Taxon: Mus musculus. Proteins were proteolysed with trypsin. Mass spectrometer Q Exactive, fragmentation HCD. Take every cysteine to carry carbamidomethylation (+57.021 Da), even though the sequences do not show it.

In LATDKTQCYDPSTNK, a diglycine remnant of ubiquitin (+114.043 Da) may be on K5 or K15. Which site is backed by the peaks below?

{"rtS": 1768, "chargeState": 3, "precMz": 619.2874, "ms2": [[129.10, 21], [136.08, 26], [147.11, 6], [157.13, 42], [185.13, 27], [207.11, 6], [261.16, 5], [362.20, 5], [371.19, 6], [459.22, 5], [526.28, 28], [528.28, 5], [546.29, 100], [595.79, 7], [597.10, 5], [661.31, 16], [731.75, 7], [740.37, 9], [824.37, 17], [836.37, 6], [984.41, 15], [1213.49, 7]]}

The modification lies on K5, hence LATDK(+114.04)TQCYDPSTNK. y(5)+ at 546.29, y(6)+ at 661.31 and y(7)+ at 824.37 will fit K5 but will not fit K15.

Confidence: very strong
Fragment matches: 546.29 [y(5)+], 157.13 [a(2)+], 185.13 [b(2)+], 136.08 [immonium Y], 129.10 [y(1)-H2O+], 824.37 [y(7)+], 661.31 [y(6)+], 984.41 [y(8)+], 1213.49 [y(10)+], 147.11 [y(1)+], 836.37 [y(13)++], 362.20 [y(3)+], 261.16 [y(2)+], 528.28 [y(5)-H2O+], 459.22 [int TDK(+114.04)]